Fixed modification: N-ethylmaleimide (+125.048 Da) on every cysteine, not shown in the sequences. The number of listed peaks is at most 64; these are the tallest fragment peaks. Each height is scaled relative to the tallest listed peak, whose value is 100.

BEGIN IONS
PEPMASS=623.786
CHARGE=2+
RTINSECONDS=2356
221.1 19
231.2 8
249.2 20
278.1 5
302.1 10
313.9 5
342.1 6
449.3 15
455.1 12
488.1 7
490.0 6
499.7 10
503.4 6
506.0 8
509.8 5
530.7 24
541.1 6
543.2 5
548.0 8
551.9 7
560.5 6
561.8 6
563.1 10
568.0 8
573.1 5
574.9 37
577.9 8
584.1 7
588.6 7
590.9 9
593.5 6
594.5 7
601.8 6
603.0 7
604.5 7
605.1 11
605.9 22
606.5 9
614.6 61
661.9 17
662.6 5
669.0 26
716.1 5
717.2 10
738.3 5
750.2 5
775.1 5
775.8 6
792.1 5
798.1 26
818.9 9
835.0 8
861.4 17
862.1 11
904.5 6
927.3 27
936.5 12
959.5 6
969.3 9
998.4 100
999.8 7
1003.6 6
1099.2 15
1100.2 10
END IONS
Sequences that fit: {"FTAEEYEVMK": "very high"}
Modified residues: none
Formula: C56H83N11O19S
Backbone bonds with an ion: 7 of 9
Neutral mass: 1245.557 Da
Assigned peaks:
998.4 y8
614.6 precursor-H2O²⁺
927.3 y7
798.1 y6
249.2 b2
221.1 a2
449.3 b4
1099.2 y9
499.7 y8²⁺
302.1 b3-H2O
969.3 b8
577.9 b5
231.2 b2-H2O
506.0 y4
488.1 y4-H2O
278.1 y2

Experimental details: Digestion enzyme: trypsin. Tandem mass spectra were obtained on Orbitrap Fusion Lumos by means of CID fragmentation. Low-resolution MS/MS; allow 0.5 m/z on fragment masses.